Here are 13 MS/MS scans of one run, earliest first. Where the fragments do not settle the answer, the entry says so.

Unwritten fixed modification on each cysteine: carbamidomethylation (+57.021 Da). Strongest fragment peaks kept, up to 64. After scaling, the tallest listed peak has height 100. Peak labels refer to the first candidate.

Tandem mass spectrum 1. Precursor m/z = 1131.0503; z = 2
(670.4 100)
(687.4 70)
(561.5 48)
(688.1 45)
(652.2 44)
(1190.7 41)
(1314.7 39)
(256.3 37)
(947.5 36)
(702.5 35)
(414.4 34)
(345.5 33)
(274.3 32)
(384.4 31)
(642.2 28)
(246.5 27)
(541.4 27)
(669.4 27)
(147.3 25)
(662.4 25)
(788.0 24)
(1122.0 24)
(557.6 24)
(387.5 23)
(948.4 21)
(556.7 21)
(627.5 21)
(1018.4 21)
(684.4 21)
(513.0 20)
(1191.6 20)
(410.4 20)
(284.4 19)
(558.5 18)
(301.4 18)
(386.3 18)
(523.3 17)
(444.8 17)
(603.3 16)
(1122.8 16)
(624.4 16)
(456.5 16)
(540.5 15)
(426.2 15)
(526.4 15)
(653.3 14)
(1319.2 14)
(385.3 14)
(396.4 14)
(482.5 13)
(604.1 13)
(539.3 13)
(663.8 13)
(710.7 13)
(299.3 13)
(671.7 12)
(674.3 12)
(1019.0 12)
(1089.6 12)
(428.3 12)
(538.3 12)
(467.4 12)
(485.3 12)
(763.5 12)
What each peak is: y1 = 147.3, y2 = 246.5, y3 = 345.5, y5 = 561.5, y6 = 662.4, y7 = 763.5, y9 = 947.5, y11 = 1089.6, y12 = 1190.7, b3 = 274.3, b4 = 387.5, b7 = 687.4, y4-H2O = 456.5, b3-H2O = 256.3, b6-H2O = 540.5, b6-NH3 = 541.4, b7-H2O = 669.4, b7-NH3 = 670.4, precursor-H2O++ = 1122.0, y9 M+1 = 948.4, y12 M+1 = 1191.6
Proposed sequence: GSELGNEPASQTAAPSTTSEVVK with an M+1 precursor
Est. probability: 70%
Could also be: GSELGNEPASQ[Deamidated]TAAPSTTSEVVK (20%)
Either deamidation, or the instrument picked a heavier isotope.

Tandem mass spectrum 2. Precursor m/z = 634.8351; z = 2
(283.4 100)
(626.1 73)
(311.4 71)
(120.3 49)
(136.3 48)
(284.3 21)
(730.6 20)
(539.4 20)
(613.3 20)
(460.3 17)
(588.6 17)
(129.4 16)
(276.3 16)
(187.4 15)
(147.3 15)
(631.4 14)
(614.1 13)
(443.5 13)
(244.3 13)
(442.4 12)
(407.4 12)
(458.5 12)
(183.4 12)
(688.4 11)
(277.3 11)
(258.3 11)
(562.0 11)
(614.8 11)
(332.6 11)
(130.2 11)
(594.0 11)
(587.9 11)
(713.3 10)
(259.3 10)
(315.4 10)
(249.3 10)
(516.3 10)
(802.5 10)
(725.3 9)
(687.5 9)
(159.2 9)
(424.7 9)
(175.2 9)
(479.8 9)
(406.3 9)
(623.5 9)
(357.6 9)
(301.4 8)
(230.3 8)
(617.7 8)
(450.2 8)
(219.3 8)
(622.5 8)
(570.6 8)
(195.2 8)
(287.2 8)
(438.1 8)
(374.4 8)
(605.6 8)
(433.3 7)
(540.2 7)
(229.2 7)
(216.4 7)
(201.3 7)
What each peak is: y1 = 147.3, y4 = 460.3, y5 = 631.4, y6 = 730.6, b2 = 311.4, b4 = 539.4, y2-NH3 = 201.3, y4-H2O = 442.4, b3-H2O = 406.3, a2 = 283.4, precursor-H2O++ = 626.1, Y immonium = 136.3, b4 M+1 = 540.2
Proposed sequence: FYLDVK[Carbamyl]QNAK
Est. probability: 90%
Could also be: none

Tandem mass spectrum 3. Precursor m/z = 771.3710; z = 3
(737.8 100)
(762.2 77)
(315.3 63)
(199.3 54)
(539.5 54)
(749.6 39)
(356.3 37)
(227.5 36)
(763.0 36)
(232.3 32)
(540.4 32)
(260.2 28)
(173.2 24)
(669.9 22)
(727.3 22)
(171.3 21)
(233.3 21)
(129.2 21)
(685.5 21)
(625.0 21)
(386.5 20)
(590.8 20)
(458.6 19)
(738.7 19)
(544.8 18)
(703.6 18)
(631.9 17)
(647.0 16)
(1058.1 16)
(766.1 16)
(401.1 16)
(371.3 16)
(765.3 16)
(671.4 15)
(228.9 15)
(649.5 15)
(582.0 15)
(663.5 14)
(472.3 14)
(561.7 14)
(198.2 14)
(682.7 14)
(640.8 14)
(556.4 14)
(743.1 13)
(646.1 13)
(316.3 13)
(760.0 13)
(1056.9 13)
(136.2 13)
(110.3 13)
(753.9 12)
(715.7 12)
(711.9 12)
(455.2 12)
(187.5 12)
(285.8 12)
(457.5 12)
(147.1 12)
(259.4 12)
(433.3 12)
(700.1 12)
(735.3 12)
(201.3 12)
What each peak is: y1 = 147.1, y3 = 315.3, y4 = 386.5, y12++ = 685.5, y20+++ = 737.8, b2 = 199.3, b6 = 556.4, b13++ = 735.3, y1-H2O = 129.2, y2-NH3 = 201.3, b6-NH3 = 539.5, a2 = 171.3, b5 or y12+++ = 457.5, precursor-H2O+++ = 765.3, H immonium = 110.3
Proposed sequence: TPSGNVWVTHEEMENLTAPAK with an M+1 precursor
Est. probability: 65%
Could also be: TPSGNVWVTHEEMEN[Deamidated]LTAPAK (15%); none of these (20%)

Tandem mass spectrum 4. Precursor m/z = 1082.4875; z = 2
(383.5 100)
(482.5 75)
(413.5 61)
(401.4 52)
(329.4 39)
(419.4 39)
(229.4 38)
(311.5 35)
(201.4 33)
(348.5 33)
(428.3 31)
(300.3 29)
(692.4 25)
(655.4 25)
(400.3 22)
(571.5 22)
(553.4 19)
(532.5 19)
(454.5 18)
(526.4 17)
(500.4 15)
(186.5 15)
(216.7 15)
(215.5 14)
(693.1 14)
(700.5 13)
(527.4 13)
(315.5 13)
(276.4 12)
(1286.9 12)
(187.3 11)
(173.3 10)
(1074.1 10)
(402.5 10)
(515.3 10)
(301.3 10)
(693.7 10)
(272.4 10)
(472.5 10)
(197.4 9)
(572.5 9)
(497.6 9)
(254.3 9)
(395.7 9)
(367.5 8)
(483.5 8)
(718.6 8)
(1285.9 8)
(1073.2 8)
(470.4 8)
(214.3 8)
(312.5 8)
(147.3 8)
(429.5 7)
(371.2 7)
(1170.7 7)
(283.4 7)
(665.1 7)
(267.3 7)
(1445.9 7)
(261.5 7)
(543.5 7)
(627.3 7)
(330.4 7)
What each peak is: y1 = 147.3, y2 = 276.4, y3 = 413.5, y4 = 526.4, y5 = 655.4, y10 = 1170.7, y11 = 1285.9, y12 = 1445.9, b2 = 229.4, b3 = 300.3, b4 = 401.4, b5 = 500.4, b6 = 571.5, b7 = 718.6, b5-H2O = 482.5, b6-H2O = 553.4, b7-H2O = 700.5, a2 = 201.4, a3 = 272.4, a5 = 472.5, a6 = 543.5, precursor-H2O++ = 1073.2, b4 M+1 = 402.5, b5-H2O M+1 = 483.5, b6 M+1 = 572.5
Proposed sequence: DLATVAFCDAQSTQEIHEK with an M+1 precursor
Est. probability: 70%
Could also be: DLATVAFCDAQSTQ[Deamidated]EIHEK (10%); DLATVAFCDAQ[Deamidated]STQEIHEK (10%)

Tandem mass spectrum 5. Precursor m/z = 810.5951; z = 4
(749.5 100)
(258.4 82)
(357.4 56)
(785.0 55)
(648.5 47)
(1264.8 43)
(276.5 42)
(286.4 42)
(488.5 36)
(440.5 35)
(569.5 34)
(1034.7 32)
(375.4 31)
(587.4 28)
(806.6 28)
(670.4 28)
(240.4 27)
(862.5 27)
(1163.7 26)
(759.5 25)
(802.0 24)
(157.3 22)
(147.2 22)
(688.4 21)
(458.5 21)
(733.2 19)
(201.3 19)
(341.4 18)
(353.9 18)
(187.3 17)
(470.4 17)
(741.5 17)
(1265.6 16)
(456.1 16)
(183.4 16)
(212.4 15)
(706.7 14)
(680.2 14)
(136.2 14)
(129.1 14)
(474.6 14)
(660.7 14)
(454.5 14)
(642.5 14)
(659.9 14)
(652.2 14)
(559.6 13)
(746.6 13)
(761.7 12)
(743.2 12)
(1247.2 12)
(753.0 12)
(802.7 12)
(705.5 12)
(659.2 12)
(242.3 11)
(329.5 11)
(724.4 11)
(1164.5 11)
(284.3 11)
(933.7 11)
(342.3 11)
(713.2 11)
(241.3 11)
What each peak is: no ion series assigned
Proposed sequence: unassigned

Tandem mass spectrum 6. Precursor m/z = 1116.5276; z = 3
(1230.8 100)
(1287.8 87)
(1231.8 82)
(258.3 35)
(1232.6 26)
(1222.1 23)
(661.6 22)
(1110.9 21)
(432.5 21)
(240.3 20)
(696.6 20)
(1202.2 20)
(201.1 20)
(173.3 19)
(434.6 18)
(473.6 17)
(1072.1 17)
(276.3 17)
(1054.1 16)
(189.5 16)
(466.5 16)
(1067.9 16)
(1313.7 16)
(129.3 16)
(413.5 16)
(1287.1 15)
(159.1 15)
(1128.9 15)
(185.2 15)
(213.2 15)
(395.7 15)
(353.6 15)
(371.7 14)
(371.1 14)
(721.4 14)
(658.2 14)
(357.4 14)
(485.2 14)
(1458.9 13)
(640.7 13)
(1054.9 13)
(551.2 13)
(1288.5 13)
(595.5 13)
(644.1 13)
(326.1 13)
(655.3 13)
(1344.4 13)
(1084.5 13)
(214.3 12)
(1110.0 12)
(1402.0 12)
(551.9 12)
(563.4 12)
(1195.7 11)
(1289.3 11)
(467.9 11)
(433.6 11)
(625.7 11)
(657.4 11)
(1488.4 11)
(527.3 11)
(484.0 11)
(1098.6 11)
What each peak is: y3 = 434.6, y4 = 563.4, y12 = 1313.7, y23++ = 1230.8, y24++ = 1287.8, y25++ = 1344.4, y26++ = 1402.0, y27++ = 1458.9, b2 = 189.5, b3 = 276.3, b5 = 432.5, b7 = 661.6, y1-H2O = 129.3, b3-H2O = 258.3, b4-H2O = 357.4, precursor-H2O+++ = 1110.9
Proposed sequence: TSSVGNDILGFDSEGNVVN[Deamidated]KPDSHGGSLEWTK
Est. probability: 40%
Could also be: TSSVGNDILGFDSEGN[Deamidated]VVNKPDSHGGSLEWTK (30%); TSSVGNDILGFDSEGNVVNKPDSHGGSLEWTK with an M+1 precursor (10%); none of these (20%)

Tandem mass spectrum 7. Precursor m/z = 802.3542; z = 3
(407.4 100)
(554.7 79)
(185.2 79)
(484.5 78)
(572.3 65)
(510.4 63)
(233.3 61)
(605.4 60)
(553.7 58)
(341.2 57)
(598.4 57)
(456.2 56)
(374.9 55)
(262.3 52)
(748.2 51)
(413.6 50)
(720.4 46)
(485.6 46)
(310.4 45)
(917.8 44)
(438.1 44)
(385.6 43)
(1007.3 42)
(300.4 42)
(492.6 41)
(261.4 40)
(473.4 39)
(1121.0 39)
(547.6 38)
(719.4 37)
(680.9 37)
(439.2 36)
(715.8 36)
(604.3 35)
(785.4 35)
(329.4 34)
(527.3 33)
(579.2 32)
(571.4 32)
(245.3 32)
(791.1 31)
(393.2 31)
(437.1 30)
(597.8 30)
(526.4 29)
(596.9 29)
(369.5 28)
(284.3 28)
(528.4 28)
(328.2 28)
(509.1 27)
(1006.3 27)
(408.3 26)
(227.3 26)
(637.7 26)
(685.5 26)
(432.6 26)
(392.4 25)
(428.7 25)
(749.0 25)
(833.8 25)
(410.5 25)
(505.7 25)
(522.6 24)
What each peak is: y2 = 310.4, y3 = 407.4, y4 = 522.6, y6 = 748.2, y7++ = 410.5, y14++ = 917.8, b2 = 245.3, b4 = 473.4, b2-H2O = 227.3, y3 M+1 = 408.3
Proposed sequence: EN[Deamidated]NNVNYDWIHWAPEDPYK
Est. probability: 75%
Could also be: ENN[Deamidated]NVNYDWIHWAPEDPYK (10%); ENNN[Deamidated]VNYDWIHWAPEDPYK (5%)
The site of the modification is ambiguous.

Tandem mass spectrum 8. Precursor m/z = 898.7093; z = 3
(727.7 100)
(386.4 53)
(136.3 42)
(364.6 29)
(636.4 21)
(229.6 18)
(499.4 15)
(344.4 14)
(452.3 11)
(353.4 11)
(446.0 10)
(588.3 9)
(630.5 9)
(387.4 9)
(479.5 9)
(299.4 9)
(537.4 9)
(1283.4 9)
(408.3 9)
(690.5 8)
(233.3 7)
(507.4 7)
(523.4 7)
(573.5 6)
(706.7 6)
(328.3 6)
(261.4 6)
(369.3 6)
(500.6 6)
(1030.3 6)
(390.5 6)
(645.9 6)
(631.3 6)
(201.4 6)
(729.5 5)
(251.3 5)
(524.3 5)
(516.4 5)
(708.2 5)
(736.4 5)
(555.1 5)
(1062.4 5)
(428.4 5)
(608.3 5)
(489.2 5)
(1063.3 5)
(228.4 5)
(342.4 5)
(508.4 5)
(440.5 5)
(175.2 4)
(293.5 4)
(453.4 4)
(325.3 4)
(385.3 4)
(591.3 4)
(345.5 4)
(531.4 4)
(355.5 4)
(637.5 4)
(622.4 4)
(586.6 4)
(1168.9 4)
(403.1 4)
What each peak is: y1 = 175.2, y3 = 386.4, y4 = 499.4, y5 = 630.5, y6 = 727.7, y6++ = 364.6, y7++ = 446.0, b3 = 344.4, b4 = 507.4, b5 = 636.4, y3-NH3 = 369.3, a2 = 201.4, a4 = 479.5, Y immonium = 136.3, y3 M+1 = 387.4, b5 M+1 = 637.5
Proposed sequence: VEDYEPYPDDGMGYGDYPMLPNR with an M+1 precursor
Est. probability: 60%
Could also be: none of these (40%)

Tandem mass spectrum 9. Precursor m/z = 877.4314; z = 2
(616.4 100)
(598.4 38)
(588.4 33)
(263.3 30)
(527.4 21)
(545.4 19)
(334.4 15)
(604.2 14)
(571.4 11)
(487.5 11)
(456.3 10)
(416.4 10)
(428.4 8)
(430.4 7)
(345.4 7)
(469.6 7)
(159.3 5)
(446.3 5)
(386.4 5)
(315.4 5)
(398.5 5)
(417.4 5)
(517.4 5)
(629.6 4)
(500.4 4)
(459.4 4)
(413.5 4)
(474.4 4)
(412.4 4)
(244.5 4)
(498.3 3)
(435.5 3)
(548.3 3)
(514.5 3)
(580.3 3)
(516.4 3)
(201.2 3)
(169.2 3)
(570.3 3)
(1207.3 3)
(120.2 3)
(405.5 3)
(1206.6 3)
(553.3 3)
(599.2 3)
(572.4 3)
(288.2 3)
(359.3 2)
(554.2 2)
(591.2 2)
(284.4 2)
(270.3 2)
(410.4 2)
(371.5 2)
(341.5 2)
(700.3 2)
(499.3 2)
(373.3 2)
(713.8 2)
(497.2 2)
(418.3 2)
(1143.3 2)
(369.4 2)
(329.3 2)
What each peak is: no ion series assigned
Proposed sequence: no reliable match

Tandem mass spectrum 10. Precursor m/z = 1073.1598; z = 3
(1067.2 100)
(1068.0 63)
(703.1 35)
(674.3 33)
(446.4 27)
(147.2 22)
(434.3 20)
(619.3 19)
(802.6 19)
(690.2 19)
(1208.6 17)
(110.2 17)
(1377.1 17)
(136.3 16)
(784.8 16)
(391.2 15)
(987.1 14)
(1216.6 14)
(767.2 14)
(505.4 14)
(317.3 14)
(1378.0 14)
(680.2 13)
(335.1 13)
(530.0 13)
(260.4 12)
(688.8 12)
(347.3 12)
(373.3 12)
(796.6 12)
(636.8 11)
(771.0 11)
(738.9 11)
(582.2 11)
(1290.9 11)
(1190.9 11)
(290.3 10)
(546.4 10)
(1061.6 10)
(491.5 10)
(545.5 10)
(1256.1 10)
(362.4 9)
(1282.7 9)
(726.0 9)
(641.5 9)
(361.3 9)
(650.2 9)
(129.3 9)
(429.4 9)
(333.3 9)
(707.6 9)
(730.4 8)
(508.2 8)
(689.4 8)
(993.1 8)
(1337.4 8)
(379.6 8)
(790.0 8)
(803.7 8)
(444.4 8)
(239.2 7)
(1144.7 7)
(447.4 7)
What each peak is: y1 = 147.2, y2 = 260.4, y3 = 317.3, y4 = 446.4, y5 = 545.5, y6 = 674.3, y7 = 802.6, y11 = 1216.6, y20++ = 1144.7, b22++ = 1208.6, y1-H2O = 129.3, y4-NH3 = 429.4, precursor-H2O+++ = 1067.2, H immonium = 110.2, Y immonium = 136.3, y4 M+1 = 447.4, y7 M+1 = 803.7
Proposed sequence: SSPSFSSLHYQ[Deamidated]DAGNYVCETALQEVEGLK
Est. probability: 50%
Could also be: SSPSFSSLHYQDAGN[Deamidated]YVCETALQEVEGLK (25%); SSPSFSSLHYQDAGNYVCETALQEVEGLK with an M+1 precursor (5%); none of these (20%)

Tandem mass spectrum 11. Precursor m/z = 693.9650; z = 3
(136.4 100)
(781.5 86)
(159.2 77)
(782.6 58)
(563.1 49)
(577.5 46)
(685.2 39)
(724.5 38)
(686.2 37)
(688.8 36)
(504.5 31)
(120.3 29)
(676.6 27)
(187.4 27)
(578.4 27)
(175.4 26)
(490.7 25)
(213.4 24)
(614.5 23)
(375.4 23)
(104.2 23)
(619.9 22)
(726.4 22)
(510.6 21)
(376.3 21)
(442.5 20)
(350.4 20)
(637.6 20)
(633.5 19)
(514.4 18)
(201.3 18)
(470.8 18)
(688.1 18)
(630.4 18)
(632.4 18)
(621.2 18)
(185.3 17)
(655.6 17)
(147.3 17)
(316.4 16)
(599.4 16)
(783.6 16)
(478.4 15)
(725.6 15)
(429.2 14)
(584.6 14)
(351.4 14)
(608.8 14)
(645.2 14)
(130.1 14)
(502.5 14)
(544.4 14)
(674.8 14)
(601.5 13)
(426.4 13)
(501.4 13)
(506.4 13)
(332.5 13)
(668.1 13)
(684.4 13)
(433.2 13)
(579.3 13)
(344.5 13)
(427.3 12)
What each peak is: y1 = 175.4, y3 = 375.4, y5 = 577.5, y6 = 724.5, y7 = 781.5, y10++ = 614.5, b2 = 187.4, b3 = 350.4, M immonium = 104.2, F immonium = 120.3, Y immonium = 136.4, W immonium = 159.2
Proposed sequence: GEYPDYQQ[Deamidated]WMGFSDSIR
Est. probability: 15%
Could also be: GEYPDYQ[Deamidated]QWMGFSDSIR (10%); none of these (75%)
The site of the modification is ambiguous.

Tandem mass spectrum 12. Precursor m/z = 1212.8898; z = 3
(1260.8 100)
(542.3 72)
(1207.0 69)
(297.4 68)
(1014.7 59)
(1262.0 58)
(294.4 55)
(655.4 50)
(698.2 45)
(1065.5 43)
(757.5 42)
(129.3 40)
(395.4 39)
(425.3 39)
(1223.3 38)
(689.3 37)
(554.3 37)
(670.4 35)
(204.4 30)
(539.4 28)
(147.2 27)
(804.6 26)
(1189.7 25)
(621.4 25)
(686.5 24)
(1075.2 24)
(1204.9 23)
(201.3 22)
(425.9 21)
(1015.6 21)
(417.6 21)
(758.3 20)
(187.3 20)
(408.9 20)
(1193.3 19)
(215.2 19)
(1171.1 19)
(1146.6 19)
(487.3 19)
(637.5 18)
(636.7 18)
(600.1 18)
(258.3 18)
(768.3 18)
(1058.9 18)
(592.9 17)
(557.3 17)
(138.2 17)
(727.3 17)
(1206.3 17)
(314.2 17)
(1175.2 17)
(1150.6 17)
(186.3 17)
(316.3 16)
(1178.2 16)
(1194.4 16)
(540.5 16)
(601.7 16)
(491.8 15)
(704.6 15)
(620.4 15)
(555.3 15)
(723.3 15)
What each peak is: y1 = 147.2, y2 = 294.4, y3 = 395.4, y4 = 542.3, y5 = 670.4, y6 = 757.5, y10 = 1260.8, y17++ = 1014.7, b2 = 201.3, b3 = 314.2, b5 = 557.3, b6 = 686.5, b12++ = 698.2, y1-H2O = 129.3, b5-H2O = 539.4, b7++ or b4-NH3 = 425.3, precursor-H2O+++ = 1207.0, y6 M+1 = 758.3
Proposed sequence: EALKDEYDDLSDLTPAQQETLSDWDSQFTFK with an M+1 precursor
Est. probability: 60%
Could also be: EALKDEYDDLSDLTPAQQ[Deamidated]ETLSDWDSQFTFK (10%); EALKDEYDDLSDLTPAQ[Deamidated]QETLSDWDSQFTFK (10%); none of these (20%)

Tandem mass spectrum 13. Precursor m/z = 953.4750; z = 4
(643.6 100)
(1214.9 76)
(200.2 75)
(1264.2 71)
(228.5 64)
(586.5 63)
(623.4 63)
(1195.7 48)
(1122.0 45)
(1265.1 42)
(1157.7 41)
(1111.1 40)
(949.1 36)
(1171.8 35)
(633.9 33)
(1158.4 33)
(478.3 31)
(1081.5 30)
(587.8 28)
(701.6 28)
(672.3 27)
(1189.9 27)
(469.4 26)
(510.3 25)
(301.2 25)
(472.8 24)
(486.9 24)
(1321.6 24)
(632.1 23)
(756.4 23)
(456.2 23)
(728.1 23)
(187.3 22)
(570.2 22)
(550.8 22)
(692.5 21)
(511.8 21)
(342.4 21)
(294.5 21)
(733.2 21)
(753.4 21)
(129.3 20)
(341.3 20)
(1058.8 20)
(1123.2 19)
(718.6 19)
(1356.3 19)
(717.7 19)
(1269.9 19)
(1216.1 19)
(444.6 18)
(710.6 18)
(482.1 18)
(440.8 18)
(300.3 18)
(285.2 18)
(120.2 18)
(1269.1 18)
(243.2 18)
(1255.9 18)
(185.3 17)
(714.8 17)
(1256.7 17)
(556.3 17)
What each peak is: y2 = 294.5, y4 = 510.3, y5 = 623.4, y18+++ = 710.6, y19++ = 1122.0, y21++ = 1214.9, y22++ = 1264.2, y24++ = 1356.3, y31+++ = 1157.7, y32+++ = 1195.7, b3 = 341.3, b11++ = 586.5, y1-H2O = 129.3, a2 = 200.2, b2 or b4++ = 228.5, precursor-H2O++++ = 949.1, F immonium = 120.2
Proposed sequence: QVINNACATQAIVSVLLN[Deamidated]CTHQDVHLGETLSEFK
Est. probability: 30%
Could also be: QVINNACATQAIVSVLLNCTHQ[Deamidated]DVHLGETLSEFK (20%); none of these (50%)
The site of the modification is ambiguous.

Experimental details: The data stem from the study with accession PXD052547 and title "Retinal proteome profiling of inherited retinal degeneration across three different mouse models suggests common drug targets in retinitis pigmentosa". Origin (species): Mus musculus. Experimental condition: material: retina; genotype: RhoP23H/WT heterozygous; health: retinitis pigmentosa model (autosomal dominant). The sample was digested using trypsin. The mass spectrometer used was Orbitrap Fusion Lumos, with HCD as the fragmentation method. Fragments were measured at unit resolution, so match them within 0.5 m/z.